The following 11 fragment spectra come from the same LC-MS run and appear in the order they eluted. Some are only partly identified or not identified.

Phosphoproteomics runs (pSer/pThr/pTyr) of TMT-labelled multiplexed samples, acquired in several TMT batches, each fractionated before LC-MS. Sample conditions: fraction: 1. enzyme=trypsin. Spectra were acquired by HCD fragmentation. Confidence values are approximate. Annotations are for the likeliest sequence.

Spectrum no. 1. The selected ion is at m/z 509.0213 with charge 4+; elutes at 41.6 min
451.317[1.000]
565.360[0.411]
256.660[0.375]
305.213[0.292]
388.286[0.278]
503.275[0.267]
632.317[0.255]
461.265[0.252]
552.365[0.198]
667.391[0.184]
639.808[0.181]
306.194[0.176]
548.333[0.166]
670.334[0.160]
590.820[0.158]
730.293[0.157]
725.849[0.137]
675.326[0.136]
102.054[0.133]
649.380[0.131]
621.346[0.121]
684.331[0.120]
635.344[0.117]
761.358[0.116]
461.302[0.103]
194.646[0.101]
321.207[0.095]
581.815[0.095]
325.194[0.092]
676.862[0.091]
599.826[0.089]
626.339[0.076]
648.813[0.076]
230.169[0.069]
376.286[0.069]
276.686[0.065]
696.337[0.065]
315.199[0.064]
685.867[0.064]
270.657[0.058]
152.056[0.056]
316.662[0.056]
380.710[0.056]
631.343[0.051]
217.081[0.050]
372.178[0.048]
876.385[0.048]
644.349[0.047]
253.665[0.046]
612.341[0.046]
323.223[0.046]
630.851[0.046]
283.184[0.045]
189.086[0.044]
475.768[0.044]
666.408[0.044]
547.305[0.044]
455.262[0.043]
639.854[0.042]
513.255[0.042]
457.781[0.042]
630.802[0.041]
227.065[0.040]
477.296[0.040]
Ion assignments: 451.32 -> y1 | 565.36 -> y2 | 283.18 -> y2^2+ | 666.41 -> y3 | 639.85 -> y9^2+ | 513.26 -> b6^2+ | 648.81 -> b9^2+ | 684.33 -> b10^2+ | 548.33 -> y2-17 | 649.38 -> y3-17 | 325.19 -> y3-17^2+ | 630.85 -> y9-18^2+ | 631.34 -> y9-17^2+ | 461.27 -> b2-98 | 599.83 -> b9-98^2+ | 639.81 -> b9-18^2+ | 635.34 -> b10-98^2+ | 675.33 -> b10-18^2+ | 685.87 -> b11-98^2+ | 725.85 -> b11-18^2+ | 305.21 -> tag ion
Possible peptides:
1) (tmtpro)-SS(ph)PVNRPSSATNK(tmtpro) [likely]
2) (tmtpro)-S(ph)SPVNRPSSATNK(tmtpro) [long shot]

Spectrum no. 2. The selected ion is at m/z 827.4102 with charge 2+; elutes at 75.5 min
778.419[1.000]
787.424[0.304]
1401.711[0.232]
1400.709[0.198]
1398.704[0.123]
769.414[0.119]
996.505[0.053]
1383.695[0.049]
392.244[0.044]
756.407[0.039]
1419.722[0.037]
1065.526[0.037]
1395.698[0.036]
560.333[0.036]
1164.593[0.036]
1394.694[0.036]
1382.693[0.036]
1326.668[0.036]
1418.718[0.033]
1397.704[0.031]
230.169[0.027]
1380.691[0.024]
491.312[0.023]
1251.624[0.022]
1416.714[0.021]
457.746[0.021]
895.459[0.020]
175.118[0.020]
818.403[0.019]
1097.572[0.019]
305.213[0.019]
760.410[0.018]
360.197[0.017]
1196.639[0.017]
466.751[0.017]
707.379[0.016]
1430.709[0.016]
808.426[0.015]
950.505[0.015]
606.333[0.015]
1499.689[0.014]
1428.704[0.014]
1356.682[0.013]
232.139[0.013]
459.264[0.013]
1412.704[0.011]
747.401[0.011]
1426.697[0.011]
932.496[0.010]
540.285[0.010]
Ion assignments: 175.12 -> y1 | 232.14 -> y2 | 360.20 -> y3 | 459.26 -> y4 | 606.33 -> y5 | 707.38 -> y6 | 808.43 -> y7 | 895.46 -> y8 | 996.51 -> y9 | 392.24 -> b1 | 491.31 -> b2 | 1065.53 -> y10-98 | 1164.59 -> y11-98 | 560.33 -> b3-98 | 950.51 -> b7-98 | 1097.57 -> b8-98 | 1196.64 -> b9-98 | 778.42 -> prec-98^2+ | 818.40 -> prec-18^2+ | 305.21 -> tag ion
Possible peptides:
1) (tmtpro)-SVS(ph)TSTTFVQGR [near certain]
Chemical formula: C61[13C]7H114N17[15N]2O26P
Monoisotopic mass: 1652.8096 Da
Precursor error: -2.2 ppm
Share of listed intensity explained: 48%
Order taken from the database: none

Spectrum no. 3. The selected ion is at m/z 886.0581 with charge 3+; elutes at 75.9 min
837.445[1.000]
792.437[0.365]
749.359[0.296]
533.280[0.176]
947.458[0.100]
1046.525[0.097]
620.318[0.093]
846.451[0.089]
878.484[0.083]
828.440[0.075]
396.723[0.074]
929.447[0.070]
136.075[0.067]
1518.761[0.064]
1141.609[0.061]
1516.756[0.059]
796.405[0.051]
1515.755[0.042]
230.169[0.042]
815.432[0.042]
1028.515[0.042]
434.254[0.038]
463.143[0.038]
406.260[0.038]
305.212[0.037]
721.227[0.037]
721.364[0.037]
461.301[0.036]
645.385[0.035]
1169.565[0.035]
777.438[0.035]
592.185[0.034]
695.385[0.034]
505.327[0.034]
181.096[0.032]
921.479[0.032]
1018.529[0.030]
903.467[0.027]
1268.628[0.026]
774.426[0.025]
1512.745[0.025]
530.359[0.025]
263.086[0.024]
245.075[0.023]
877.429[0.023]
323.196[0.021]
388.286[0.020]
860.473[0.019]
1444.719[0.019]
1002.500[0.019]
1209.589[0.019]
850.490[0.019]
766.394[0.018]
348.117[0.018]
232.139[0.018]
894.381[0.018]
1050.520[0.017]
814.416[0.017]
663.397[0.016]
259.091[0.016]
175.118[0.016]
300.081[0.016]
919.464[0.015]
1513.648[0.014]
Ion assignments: 263.09 -> y2 | 695.39 -> y3 | 792.44 -> y4 | 396.72 -> y4^2+ | 921.48 -> y5 | 1050.52 -> y6 | 434.25 -> b1 | 620.32 -> b3 | 749.36 -> b4 | 947.46 -> b6 | 1046.53 -> b7 | 1209.59 -> b8 | 245.08 -> y2-18 | 774.43 -> y4-18 | 903.47 -> y5-18 | 929.45 -> b6-18 | 1028.52 -> b7-18 | 406.26 -> a1 | 721.36 -> a4 | 919.46 -> a6 | 1018.53 -> a7 | 645.39 -> int(PK(tmtpro)D) | 136.08 -> immonium Y | 305.21 -> tag ion
Possible peptides:
1) (tmtpro)-EGEEPTVYS(ph)DDEEPK(tmtpro)DE [very likely]
Chemical formula: C97[13C]14H169N20[15N]4O48P
Monoisotopic mass: 2655.1610 Da
Precursor error: -3.2 ppm
Share of listed intensity explained: 40%
Order taken from the database: G2-E3, P5-T6, S9-D11, D16-E17

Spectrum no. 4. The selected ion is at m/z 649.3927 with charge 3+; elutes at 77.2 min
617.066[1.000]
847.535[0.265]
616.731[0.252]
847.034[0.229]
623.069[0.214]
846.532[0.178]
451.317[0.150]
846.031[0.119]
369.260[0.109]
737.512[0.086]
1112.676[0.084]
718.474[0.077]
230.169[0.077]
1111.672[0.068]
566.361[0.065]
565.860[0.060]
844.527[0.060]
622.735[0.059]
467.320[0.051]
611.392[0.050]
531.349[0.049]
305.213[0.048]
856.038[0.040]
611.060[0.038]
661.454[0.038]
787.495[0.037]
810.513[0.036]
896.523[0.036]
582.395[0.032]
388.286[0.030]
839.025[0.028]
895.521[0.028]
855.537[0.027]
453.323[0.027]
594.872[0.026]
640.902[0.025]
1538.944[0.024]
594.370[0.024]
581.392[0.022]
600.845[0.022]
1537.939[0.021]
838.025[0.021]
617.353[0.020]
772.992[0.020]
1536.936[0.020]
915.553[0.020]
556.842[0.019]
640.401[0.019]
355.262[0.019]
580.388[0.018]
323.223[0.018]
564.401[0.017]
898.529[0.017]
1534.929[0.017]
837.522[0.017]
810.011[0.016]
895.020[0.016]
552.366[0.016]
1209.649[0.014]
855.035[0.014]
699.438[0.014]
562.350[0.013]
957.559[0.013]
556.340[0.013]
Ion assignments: 451.32 -> y1 | 564.40 -> y2 | 661.45 -> y3 | 718.47 -> y4 | 1209.65 -> y8 | 737.51 -> b1 | 369.26 -> b1^2+ | 467.32 -> b3^2+ | 531.35 -> b4^2+ | 787.50 -> y5-98 | 915.55 -> y6-98 | 1111.67 -> y8-98 | 556.34 -> y8-98^2+ | 565.86 -> b5-98^2+ | 594.37 -> b6-98^2+ | 699.44 -> b8-98^2+ | 616.73 -> prec-98^3+ | 305.21 -> tag ion | 566.36 -> b5-98^2+ M+1 | 594.87 -> b6-98^2+ M+1 | 1112.68 -> y8-98 M+1
Possible peptides:
1) (tmtpro)-K(tmtpro)PVQS(ph)GPLK(tmtpro) [near certain]
Chemical formula: C67[13C]21H152N15[15N]6O24P
Monoisotopic mass: 1945.1583 Da
Precursor error: -1.1 ppm
Share of listed intensity explained: 30%
Order taken from the database: P2-V3

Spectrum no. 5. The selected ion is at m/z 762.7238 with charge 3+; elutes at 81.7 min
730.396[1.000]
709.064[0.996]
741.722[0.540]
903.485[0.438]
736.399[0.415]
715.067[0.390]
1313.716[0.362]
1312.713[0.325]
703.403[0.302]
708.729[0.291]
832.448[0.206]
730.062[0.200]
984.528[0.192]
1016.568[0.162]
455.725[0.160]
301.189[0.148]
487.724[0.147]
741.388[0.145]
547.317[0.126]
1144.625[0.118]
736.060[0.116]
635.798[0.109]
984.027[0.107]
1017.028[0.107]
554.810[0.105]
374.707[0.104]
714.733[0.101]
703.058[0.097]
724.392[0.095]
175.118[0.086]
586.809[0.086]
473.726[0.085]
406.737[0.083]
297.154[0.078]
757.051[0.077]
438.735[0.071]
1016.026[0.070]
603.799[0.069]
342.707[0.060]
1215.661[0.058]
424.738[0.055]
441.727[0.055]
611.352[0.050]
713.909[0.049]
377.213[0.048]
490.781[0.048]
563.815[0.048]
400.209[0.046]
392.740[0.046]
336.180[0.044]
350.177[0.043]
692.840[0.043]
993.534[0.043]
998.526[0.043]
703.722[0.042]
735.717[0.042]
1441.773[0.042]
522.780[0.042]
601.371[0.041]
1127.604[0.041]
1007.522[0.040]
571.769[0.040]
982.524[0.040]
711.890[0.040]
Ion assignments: 175.12 -> y1 | 377.21 -> y3 | 547.32 -> y5 | 703.40 -> y7 | 832.45 -> y8 | 903.49 -> y9 | 1016.57 -> y10 | 1144.63 -> y11 | 1215.66 -> y12 | 1312.71 -> y13 | 350.18 -> b3^2+ | 487.72 -> b5^2+ | 571.77 -> b7^2+ | 635.80 -> b8^2+ | 1127.60 -> y11-17 | 563.82 -> y11-18^2+ | 711.89 -> y14-18^2+ | 601.37 -> b3-98 | 301.19 -> b3-98^2+ | 374.71 -> b4-98^2+ | 438.74 -> b5-98^2+ | 522.78 -> b7-98^2+ | 586.81 -> b8-98^2+ | 730.06 -> prec-98^3+ | 741.39 -> prec-64^3+ | 757.05 -> prec-17^3+ | 297.15 -> int(QPA) | 1313.72 -> y13 M+1
Possible peptides:
1) (tmtpro)-RAS(ph)M(ox)QPAQIAEGVGITTR [near certain]
Chemical formula: C86[13C]7H162N27[15N]2O33PS
Monoisotopic mass: 2285.1524 Da
Precursor error: -1.2 ppm
Share of listed intensity explained: 39%
Order taken from the database: R1-S3, M4-Q5, G12-V13, G14-I15

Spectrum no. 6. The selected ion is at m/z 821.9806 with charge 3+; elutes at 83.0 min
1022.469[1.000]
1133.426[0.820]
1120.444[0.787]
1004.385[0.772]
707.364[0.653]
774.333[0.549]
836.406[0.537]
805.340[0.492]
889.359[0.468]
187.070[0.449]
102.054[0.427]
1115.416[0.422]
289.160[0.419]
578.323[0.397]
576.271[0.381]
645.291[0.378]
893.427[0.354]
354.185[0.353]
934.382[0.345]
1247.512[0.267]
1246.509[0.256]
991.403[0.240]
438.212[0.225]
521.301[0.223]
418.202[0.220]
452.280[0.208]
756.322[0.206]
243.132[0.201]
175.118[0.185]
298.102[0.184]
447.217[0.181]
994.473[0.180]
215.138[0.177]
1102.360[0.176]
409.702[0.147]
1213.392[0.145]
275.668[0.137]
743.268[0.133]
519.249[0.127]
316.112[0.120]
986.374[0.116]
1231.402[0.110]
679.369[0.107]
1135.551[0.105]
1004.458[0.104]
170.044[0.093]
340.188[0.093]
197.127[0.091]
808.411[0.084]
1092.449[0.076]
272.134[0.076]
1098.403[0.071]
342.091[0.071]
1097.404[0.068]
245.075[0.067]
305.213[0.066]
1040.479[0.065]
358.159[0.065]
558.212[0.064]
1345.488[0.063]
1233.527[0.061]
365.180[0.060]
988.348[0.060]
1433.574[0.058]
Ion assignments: 175.12 -> y1 | 289.16 -> y2 | 418.20 -> y3 | 519.25 -> y4 | 576.27 -> y5 | 743.27 -> y6 | 1102.36 -> y9 | 1231.40 -> y10 | 452.28 -> b1 | 805.34 -> b4 | 934.38 -> b5 | 991.40 -> b6 | 1120.44 -> b7 | 1233.53 -> b8 | 272.13 -> y2-17 | 645.29 -> y6-98 | 774.33 -> y7-98 | 889.36 -> y8-98 | 1004.39 -> y9-98 | 1133.43 -> y10-98 | 1213.39 -> y10-18 | 1246.51 -> y11-98 | 521.30 -> b2-98 | 578.32 -> b3-98 | 707.36 -> b4-98 | 836.41 -> b5-98 | 893.43 -> b6-98 | 1022.47 -> b7-98 | 1135.55 -> b8-98 | 1092.45 -> a7 | 187.07 -> int(GE) | 215.14 -> int(EI-28) | 243.13 -> int(EI) | 245.08 -> int(ED) | 298.10 -> int(GEE-18) | 316.11 -> int(GEE) | 358.16 -> int(IED) | 102.05 -> immonium E | 305.21 -> tag ion | 1247.51 -> y11-98 M+1
Possible peptides:
1) (tmtpro)-FS(ph)GEEGEIEDDES(ph)GTENR [near certain]
Chemical formula: C87[13C]7H145N23[15N]2O48P2
Monoisotopic mass: 2462.9325 Da
Precursor error: -5.1 ppm
Share of listed intensity explained: 80%
Order taken from the database: S2-E4, D10-E12

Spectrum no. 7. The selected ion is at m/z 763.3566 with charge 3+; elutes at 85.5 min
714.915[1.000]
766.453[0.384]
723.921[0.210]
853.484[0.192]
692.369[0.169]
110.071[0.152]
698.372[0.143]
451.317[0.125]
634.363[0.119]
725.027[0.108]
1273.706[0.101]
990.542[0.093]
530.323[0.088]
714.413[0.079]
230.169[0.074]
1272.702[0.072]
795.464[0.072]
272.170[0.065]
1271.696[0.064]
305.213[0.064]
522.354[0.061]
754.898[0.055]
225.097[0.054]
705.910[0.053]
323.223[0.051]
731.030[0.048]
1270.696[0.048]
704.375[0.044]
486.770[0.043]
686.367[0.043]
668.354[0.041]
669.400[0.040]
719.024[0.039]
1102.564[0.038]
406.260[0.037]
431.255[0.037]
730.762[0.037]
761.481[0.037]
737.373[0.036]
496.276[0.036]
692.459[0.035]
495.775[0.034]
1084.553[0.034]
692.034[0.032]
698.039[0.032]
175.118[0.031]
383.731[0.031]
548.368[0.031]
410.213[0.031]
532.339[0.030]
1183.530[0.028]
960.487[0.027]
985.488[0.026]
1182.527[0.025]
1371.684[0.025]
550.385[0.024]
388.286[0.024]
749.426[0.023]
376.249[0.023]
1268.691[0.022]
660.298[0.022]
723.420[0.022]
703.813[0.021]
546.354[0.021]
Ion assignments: 175.12 -> y1 | 669.40 -> y6 | 766.45 -> y7 | 383.73 -> y7^2+ | 853.48 -> y8 | 990.54 -> y9 | 495.78 -> y9^2+ | 749.43 -> y7-17 | 486.77 -> y9-18^2+ | 431.26 -> b2-98 | 530.32 -> b3-98 | 110.07 -> immonium H | 305.21 -> tag ion | 496.28 -> y9^2+ M+1
Possible peptides:
1) (tmtpro)-GS(ph)VSSTS(ph)EVHSPPNIGLR [toss-up]
2) (tmtpro)-GS(ph)VSST(ph)SEVHSPPNIGLR [long shot]
3) (tmtpro)-GS(ph)VSS(ph)TSEVHSPPNIGLR [long shot]
4) (tmtpro)-GS(ph)VS(ph)STSEVHSPPNIGLR [long shot]

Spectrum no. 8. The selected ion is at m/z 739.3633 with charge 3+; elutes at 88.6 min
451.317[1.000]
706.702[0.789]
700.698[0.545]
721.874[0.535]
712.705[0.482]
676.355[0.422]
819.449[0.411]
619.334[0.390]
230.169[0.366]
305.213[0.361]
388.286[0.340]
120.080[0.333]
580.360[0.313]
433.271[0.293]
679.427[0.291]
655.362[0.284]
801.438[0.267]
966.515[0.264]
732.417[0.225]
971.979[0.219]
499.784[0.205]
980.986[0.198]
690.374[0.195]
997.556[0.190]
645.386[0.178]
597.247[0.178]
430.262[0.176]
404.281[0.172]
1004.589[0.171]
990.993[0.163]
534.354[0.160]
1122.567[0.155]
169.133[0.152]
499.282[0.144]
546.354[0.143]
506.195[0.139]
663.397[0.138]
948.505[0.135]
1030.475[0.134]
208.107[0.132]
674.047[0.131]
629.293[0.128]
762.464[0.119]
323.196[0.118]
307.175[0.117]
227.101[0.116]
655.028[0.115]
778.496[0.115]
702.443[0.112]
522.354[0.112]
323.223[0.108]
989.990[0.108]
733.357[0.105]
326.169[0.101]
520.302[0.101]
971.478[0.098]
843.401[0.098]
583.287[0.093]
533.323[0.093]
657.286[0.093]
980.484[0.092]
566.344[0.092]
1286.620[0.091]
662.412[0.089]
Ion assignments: 451.32 -> y1 | 580.36 -> y2 | 679.43 -> y3 | 778.50 -> y4 | 1004.59 -> y6 | 506.20 -> b5^2+ | 597.25 -> b7-18^2+ | 733.36 -> prec-17^3+ | 305.21 -> tag ion
Possible peptides:
1) (tmtpro)-RSS(ph)S(ph)ELSPEVVEK(tmtpro) picked at isotope +1 [long shot]
2) (tmtpro)-RSSS(ph)ELS(ph)PEVVEK(tmtpro) picked at isotope +1 [long shot]
3) (tmtpro)-RS(ph)SS(ph)ELSPEVVEK(tmtpro) picked at isotope +1 [long shot]
4) (tmtpro)-RS(ph)S(ph)SELSPEVVEK(tmtpro) picked at isotope +1 [long shot]

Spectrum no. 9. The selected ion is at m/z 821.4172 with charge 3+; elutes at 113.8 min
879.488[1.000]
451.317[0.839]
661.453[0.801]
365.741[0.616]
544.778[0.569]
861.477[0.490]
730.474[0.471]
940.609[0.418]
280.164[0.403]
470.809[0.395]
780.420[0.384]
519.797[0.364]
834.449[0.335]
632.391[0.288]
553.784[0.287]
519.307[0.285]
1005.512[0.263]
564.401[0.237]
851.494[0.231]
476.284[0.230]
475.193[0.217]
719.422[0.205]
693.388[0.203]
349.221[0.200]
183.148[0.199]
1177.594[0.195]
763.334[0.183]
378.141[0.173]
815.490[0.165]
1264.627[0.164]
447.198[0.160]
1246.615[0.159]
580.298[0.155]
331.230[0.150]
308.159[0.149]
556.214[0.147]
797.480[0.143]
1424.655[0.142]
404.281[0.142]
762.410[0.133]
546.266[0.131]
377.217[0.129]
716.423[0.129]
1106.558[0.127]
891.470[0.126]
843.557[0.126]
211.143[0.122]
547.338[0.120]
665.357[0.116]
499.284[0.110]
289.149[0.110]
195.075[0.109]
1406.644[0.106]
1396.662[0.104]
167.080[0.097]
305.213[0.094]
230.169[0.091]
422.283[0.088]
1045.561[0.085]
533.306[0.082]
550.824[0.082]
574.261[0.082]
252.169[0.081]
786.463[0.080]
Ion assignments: 451.32 -> y1 | 564.40 -> y2 | 661.45 -> y3 | 331.23 -> y3^2+ | 519.80 -> y6^2+ | 404.28 -> b1 | 519.31 -> b2 | 632.39 -> b3 | 719.42 -> b4 | 834.45 -> b5 | 891.47 -> b6 | 1005.51 -> b7 | 1106.56 -> b8 | 1177.59 -> b9 | 1264.63 -> b10 | 1424.66 -> b11 | 730.47 -> y4-98 | 365.74 -> y4-98^2+ | 843.56 -> y5-98 | 422.28 -> y5-98^2+ | 940.61 -> y6-98 | 470.81 -> y6-98^2+ | 550.82 -> y7-98^2+ | 1246.62 -> b10-18 | 1406.64 -> b11-18 | 1396.66 -> a11 | 183.15 -> int(PL-28) | 211.14 -> int(PL) | 378.14 -> int(PLS(ph)) | 475.19 -> int(PLS(ph)P) | 305.21 -> tag ion
Possible peptides:
1) (tmtpro)-VDLSDGNTASC(cam)PLS(ph)PIK(tmtpro) [near certain]
Chemical formula: C90[13C]14H175N22[15N]4O37PS
Monoisotopic mass: 2461.2421 Da
Precursor error: -5.0 ppm
Share of listed intensity explained: 54%
Order taken from the database: P12-S14

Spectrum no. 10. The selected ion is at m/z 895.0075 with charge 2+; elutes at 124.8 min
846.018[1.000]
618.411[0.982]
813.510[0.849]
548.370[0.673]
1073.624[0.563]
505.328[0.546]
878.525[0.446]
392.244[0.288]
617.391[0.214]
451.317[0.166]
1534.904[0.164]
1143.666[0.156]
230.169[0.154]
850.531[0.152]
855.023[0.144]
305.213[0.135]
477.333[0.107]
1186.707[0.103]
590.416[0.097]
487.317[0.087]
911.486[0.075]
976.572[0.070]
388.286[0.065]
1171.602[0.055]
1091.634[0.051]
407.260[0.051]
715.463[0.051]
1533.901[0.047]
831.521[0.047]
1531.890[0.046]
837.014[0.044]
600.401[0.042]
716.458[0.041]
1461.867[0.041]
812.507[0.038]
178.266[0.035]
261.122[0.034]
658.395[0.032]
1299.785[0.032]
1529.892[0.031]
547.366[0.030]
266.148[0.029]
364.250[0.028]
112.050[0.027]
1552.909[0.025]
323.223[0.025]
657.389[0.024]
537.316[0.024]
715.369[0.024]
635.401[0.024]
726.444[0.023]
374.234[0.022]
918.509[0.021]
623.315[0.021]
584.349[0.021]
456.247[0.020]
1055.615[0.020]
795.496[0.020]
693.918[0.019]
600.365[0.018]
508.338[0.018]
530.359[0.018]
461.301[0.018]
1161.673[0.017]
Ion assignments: 451.32 -> y1 | 548.37 -> y2 | 715.37 -> y3 | 911.49 -> y5 | 456.25 -> y5^2+ | 1171.60 -> y7 | 392.24 -> b1 | 505.33 -> b2 | 618.41 -> b3 | 715.46 -> b4 | 878.53 -> b5 | 530.36 -> y2-18 | 617.39 -> y3-98 | 716.46 -> y4-98 | 813.51 -> y5-98 | 407.26 -> y5-98^2+ | 976.57 -> y6-98 | 1073.62 -> y7-98 | 537.32 -> y7-98^2+ | 1186.71 -> y8-98 | 1299.79 -> y9-98 | 487.32 -> b2-18 | 600.40 -> b3-18 | 1143.67 -> b8-98 | 364.25 -> a1 | 477.33 -> a2 | 590.42 -> a3 | 850.53 -> a5 | 846.02 -> prec-98^2+ | 261.12 -> int(PY) | 305.21 -> tag ion
Possible peptides:
1) (tmtpro)-SILPYPVS(ph)PK(tmtpro) [near certain]
Chemical formula: C69[13C]14H136N13[15N]4O23P
Monoisotopic mass: 1788.0084 Da
Precursor error: -4.4 ppm
Share of listed intensity explained: 84%
Order taken from the database: P6-V7

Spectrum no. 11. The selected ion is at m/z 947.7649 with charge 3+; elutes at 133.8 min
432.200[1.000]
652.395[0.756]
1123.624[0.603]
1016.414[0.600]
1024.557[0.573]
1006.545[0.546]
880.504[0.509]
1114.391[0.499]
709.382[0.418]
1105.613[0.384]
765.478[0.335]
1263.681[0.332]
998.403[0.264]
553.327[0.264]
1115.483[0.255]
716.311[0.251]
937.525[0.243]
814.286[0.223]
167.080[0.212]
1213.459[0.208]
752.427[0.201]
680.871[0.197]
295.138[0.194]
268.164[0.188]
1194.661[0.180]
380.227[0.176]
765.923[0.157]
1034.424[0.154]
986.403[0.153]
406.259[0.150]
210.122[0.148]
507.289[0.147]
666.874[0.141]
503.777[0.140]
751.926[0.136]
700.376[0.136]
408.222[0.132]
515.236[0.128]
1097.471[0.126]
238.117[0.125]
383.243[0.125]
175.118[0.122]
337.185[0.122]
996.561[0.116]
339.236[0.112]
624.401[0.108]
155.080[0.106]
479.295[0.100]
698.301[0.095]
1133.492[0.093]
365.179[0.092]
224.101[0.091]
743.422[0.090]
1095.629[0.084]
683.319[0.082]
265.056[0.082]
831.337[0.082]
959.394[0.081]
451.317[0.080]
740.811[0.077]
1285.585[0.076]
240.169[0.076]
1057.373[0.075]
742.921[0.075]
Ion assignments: 175.12 -> y1 | 432.20 -> y3 | 814.29 -> y7 | 1057.37 -> y10 | 1114.39 -> y11 | 1213.46 -> y12 | 740.81 -> y15^2+ | 406.26 -> b1 | 553.33 -> b2 | 652.40 -> b3 | 765.48 -> b4 | 880.50 -> b5 | 937.53 -> b6 | 1024.56 -> b7 | 1123.62 -> b8 | 1194.66 -> b9 | 515.24 -> y4-98 | 716.31 -> y7-98 | 831.34 -> y8-98 | 959.39 -> y10-98 | 1016.41 -> y11-98 | 1115.48 -> y12-98 | 1285.59 -> y14-98 | 1006.55 -> b7-18 | 1105.61 -> b8-18 | 1263.68 -> b10-98 | 624.40 -> a3 | 996.56 -> a7 | 1095.63 -> a8 | 155.08 -> int(PG) | 265.06 -> int(S(ph)P) | 268.16 -> int(PGL)
Possible peptides:
1) (tmtpro)-TFVLDGSVAS(ph)PGLVGGADGGST(ph)PC(cam)R [very likely]
Chemical formula: C108[13C]7H188N30[15N]2O45P2S
Monoisotopic mass: 2840.2778 Da
Precursor error: -1.7 ppm
Share of listed intensity explained: 67%
Order taken from the database: P11-L13, G16-D18, G19-T22, P23-C24